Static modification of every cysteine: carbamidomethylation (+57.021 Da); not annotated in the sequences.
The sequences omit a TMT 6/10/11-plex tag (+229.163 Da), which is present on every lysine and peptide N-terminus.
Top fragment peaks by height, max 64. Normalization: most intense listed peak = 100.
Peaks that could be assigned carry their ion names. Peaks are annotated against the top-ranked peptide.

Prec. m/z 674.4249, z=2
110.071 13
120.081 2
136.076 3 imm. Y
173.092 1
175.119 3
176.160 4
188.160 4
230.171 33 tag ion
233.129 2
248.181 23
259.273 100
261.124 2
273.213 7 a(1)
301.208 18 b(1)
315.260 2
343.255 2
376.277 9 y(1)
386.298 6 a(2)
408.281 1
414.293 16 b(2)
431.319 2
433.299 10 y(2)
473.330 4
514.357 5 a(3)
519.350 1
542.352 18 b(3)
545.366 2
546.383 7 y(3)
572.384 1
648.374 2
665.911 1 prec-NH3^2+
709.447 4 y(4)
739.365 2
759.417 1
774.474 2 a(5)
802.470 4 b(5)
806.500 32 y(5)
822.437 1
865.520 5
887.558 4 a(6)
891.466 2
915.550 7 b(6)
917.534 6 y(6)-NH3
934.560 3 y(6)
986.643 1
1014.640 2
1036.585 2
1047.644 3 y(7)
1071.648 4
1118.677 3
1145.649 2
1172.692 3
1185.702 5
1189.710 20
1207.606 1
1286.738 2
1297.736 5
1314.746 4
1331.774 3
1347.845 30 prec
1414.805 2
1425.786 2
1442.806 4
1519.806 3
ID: AIQPYLGK
Conf.: 99%
Runners-up: none found
Mods: only the fixed ones | Calculated monoisotopic mass: 1346.8328 Da | Intensity explained: 48% | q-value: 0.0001 | Protein match: Carbamoyl phosphate synthase arginine-specific small chain (carA, P36838) | Protein's organism: Bacillus subtilis | Precursor neutral mass: 1346.835 Da

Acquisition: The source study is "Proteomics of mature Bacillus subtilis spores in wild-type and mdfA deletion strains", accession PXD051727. Sample: Bacillus subtilis PY79. Conditions of this sample: strain: PY79; material: mature spores; extract: high pH reversed-phase peptide fraction; fraction: 6. Enzyme used for proteolysis: trypsin. The instrument was Orbitrap Fusion.